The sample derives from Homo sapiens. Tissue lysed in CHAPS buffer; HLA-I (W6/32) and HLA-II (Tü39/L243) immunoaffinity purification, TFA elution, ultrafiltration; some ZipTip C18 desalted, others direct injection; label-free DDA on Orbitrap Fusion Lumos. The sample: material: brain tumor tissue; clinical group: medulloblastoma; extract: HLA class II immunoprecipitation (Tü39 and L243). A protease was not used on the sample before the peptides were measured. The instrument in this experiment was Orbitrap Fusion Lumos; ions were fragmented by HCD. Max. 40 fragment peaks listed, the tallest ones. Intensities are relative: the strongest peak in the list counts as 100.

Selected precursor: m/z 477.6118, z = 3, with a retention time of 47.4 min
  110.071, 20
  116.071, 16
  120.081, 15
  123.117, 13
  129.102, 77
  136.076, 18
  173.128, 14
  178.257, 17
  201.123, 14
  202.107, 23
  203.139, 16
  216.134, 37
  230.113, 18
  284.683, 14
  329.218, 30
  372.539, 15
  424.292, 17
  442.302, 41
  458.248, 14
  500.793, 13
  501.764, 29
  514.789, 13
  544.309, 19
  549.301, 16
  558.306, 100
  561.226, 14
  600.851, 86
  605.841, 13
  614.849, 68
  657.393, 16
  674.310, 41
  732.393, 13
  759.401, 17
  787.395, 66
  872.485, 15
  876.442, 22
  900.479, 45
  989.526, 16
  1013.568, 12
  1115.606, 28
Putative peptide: ISKIISSDRDLLA (99%)
PTMs: none | Theoretical neutral mass: 1429.8140 Da | Intensity explained: 37% | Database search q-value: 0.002 | Neutral mass: 1429.814 Da
Ions assigned: 173.128 (a2+) | 201.123 (b2+) | 203.139 (y2+) | 329.218 (b3+) | 424.292 (b4-H2O+) | 442.302 (b4+) | 500.793 (b9++) | 549.301 (b10-H2O++) | 558.306 (b10++) | 605.841 (b11-H2O++) | 614.849 (b11++) | 876.442 (y8+) | 989.526 (y9+) | 1115.606 (b10+)